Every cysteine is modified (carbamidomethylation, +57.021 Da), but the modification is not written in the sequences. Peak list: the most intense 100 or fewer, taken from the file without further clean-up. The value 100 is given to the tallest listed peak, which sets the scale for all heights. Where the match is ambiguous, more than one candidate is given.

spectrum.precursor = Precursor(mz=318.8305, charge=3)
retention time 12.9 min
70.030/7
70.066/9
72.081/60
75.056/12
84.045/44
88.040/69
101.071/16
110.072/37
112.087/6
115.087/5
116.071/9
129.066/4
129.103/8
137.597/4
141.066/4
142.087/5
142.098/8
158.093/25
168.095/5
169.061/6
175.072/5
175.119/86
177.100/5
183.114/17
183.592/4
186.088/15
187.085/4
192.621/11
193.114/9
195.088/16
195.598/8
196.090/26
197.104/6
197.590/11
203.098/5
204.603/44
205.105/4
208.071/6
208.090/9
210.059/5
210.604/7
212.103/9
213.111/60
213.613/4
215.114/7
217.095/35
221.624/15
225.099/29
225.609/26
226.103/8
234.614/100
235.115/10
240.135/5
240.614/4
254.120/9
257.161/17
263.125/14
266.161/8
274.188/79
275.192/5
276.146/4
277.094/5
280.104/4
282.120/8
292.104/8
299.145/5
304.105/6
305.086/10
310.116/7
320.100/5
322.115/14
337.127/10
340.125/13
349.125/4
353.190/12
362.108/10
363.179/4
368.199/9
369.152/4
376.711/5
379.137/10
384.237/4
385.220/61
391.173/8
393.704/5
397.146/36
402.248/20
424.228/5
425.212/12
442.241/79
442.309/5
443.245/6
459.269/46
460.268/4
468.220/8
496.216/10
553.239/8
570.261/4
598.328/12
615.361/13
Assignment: DSHGVGQVR
Conf.: high, 99%
Error: +1.9 ppm | Explained intensity: 58% | Backbone bonds with an ion: 7 of 8 | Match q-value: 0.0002 | Species: Caenorhabditis elegans | Measured neutral mass: 953.470 Da
Explained peaks: {"175.119": "y1", "274.188": "y2", "442.241": "y4-NH3", "88.040": "a1", "385.220": "y3-NH3", "72.081": "imm(V)", "459.269": "y4", "84.045": "imm(Q-NH3)", "110.072": "imm(H)", "397.146": "b4", "225.099": "internal SH", "158.093": "y1-NH3", "402.248": "y3", "257.161": "y2-NH3", "195.088": "internal HG", "101.071": "imm(Q)", "221.624": "y4-NH3(2+)", "186.088": "internal GQ", "322.115": "b3-H2O", "615.361": "y6", "340.125": "b3", "598.328": "y6-NH3", "496.216": "b5", "379.137": "b4-H2O", "368.199": "y7-NH3(2+)", "193.114": "y3-NH3(2+)", "226.103": "internal SH+i", "468.220": "a5", "553.239": "b6", "282.120": "internal SHG", "443.245": "y4-NH3+i", "112.087": "imm(R-NH3)", "197.104": "internal SH-CO", "376.711": "y7(2+)", "275.192": "y2+i", "175.072": "a2", "460.268": "y4+i", "137.597": "y2(2+)", "369.152": "a4", "384.237": "y3-H2O"}

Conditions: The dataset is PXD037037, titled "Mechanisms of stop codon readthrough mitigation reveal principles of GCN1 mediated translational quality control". Organisms in this study: Caenorhabditis elegans and Homo sapiens. The peptides result from digestion with trypsin. Instrument used: Q Exactive HF. Fragmentation used: HCD.